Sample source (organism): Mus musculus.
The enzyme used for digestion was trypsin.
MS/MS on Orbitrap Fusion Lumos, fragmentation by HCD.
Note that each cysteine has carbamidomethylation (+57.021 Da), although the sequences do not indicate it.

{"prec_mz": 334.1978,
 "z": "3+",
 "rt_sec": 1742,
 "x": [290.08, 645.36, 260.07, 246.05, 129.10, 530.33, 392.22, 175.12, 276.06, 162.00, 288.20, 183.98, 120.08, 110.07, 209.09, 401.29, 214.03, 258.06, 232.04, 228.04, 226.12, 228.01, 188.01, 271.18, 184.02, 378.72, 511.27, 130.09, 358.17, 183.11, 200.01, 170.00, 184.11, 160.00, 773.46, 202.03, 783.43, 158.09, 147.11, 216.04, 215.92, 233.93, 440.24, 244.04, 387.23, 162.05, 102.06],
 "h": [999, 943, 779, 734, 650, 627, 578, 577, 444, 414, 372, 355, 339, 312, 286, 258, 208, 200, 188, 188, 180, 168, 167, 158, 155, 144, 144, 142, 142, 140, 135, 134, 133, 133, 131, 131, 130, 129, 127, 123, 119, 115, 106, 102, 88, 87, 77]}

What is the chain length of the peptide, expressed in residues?
Length: 8 residues.

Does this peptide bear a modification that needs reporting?
Modifications to report: none.

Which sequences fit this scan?
INKDELIR
Conf.: 0.99

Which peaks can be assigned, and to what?
645.36 [y5] | 530.33 [y4] | 175.12 [y1] | 288.20 [y2] | 401.29 [y3] | 271.18 [y2-NH3] | 378.72 [y6-NH3++] | 773.46 [y6] | 158.09 [y1-NH3] | 387.23 [y6++] | 102.06 [immonium E]

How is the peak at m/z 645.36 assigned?
The peak at m/z 645.36 is assigned to y5, which represents the last 5 residues (DELIR), charge 1+.

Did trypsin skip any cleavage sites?
Yes; the enzyme missed 1, after K3.

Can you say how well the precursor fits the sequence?
Theoretical m/z = 334.1977, thus error = +0.3 ppm.

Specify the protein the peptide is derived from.
Titin (Ttn, A2ASS6), residues 19642 to 19649.